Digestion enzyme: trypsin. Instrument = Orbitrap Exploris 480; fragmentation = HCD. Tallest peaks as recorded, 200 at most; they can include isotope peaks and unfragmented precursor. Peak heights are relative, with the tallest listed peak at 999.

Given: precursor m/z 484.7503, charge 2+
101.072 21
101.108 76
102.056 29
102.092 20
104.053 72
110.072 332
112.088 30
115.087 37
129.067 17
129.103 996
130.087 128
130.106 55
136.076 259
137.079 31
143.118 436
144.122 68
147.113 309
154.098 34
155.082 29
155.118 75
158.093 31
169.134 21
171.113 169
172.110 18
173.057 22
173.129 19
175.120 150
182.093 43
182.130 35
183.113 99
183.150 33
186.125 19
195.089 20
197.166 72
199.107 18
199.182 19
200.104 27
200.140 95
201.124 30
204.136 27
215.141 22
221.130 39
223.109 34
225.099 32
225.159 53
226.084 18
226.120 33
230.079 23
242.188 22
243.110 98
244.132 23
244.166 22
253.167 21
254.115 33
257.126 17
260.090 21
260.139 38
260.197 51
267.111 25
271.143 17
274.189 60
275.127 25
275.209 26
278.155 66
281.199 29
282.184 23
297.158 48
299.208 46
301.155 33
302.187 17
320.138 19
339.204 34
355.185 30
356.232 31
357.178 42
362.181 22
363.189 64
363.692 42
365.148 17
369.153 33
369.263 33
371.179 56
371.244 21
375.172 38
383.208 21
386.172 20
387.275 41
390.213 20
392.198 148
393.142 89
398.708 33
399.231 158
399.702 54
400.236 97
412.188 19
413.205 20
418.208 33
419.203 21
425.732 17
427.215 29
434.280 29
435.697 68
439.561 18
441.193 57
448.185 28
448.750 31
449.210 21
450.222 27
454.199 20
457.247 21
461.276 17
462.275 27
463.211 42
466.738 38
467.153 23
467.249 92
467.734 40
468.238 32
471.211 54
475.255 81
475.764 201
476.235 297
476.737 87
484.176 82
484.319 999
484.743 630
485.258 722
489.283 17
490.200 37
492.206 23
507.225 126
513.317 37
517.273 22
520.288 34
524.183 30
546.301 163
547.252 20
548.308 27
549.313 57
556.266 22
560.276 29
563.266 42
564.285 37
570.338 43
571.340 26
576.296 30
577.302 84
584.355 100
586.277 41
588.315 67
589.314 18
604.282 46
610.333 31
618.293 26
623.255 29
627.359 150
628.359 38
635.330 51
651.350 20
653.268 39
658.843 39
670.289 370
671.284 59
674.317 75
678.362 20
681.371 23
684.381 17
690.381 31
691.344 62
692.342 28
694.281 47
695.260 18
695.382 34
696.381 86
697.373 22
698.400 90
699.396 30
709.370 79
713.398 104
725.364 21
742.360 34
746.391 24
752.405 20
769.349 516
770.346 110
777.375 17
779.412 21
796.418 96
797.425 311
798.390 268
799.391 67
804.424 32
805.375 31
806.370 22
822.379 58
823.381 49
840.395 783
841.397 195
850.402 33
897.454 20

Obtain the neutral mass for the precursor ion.
967.486 Da, found by subtracting 1.00728 from the m/z and multiplying the difference by 2.

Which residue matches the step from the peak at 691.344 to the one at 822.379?
The gap comes to 131.035. The residue that fits is methionine (M), residue mass 131.040.

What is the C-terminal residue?
Lysine (K)

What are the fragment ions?
y1-18: 129.103
y7: 840.395
y5: 670.289
y1: 147.113
precursor-17^2: 476.235
immonium Y: 136.076
y7 isotope: 841.397
y3: 392.198
y1-17: 130.087
y4: 507.225
b2-17: 183.113
b2: 200.140
int(YDN): 393.142
precursor-17^2 isotope: 476.737
b5: 577.302
a1: 101.108
b6-17: 674.317
immonium M: 104.053
y2: 278.155
b6: 691.344
b7: 822.379
y1-18 isotope: 130.106
b7 isotope: 823.381
b3: 299.208
y5-17: 653.268
y3-17: 375.172
y4-17: 490.200
b2-18: 182.130
y4^2: 254.115
immonium Y isotope: 137.079
int(YDNM): 524.183
b5-17: 560.276
b3-18: 281.199
a4: 434.280
b6 isotope: 692.342
b4: 462.275
b3-17: 282.184
y7-17^2: 412.188

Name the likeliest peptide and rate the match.
#1 KAVYDNMK: 0.99

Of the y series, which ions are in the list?
y1, y2, y3, y4, y5 and y7.